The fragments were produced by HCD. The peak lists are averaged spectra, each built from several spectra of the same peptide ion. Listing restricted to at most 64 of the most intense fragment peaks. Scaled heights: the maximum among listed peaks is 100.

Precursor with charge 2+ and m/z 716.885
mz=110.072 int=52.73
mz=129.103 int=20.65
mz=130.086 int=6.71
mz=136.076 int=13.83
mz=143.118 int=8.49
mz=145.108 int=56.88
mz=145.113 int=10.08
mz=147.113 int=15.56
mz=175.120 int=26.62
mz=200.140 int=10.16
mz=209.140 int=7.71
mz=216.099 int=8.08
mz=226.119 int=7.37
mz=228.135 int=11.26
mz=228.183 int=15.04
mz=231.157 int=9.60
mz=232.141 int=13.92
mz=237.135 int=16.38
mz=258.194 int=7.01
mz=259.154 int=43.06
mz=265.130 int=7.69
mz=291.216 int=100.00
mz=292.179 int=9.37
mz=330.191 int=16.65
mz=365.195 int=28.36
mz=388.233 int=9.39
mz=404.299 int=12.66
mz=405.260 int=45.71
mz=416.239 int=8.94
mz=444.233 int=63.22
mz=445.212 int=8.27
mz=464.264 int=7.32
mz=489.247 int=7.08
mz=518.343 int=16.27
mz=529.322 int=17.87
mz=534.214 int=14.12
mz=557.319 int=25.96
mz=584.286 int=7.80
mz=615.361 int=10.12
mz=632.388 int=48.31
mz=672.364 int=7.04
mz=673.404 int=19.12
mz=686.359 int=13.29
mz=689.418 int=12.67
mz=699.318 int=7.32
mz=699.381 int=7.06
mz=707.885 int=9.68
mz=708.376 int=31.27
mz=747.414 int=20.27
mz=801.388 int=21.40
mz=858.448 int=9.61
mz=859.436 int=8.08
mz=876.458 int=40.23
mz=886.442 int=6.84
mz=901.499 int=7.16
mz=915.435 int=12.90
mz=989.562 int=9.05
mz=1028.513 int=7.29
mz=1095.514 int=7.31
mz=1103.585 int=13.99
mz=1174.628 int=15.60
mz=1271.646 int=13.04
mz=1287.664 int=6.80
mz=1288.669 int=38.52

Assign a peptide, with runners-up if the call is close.
* (+144.10)-NANIEDNLNK(+144.10) [99%]

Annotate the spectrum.
m/z 145.108: whole tag
m/z 200.140: NI-CO internal
m/z 228.135: NI internal
m/z 231.157: a1
m/z 259.154: b1
m/z 291.216: y1
m/z 330.191: b2
m/z 388.233: y2-NH3
m/z 405.260: y2
m/z 416.239: a3
m/z 444.233: b3
m/z 518.343: y3
m/z 529.322: a4
m/z 557.319: b4
m/z 615.361: y4-NH3
m/z 632.388: y4
m/z 686.359: b5
m/z 707.885: precursor-H2O 2+
m/z 708.376: precursor-NH3 2+
m/z 747.414: y5
m/z 801.388: b6
m/z 858.448: y6-H2O
m/z 859.436: y6-NH3
m/z 876.458: y6
m/z 915.435: b7
m/z 1028.513: b8
m/z 1103.585: y8
m/z 1174.628: y9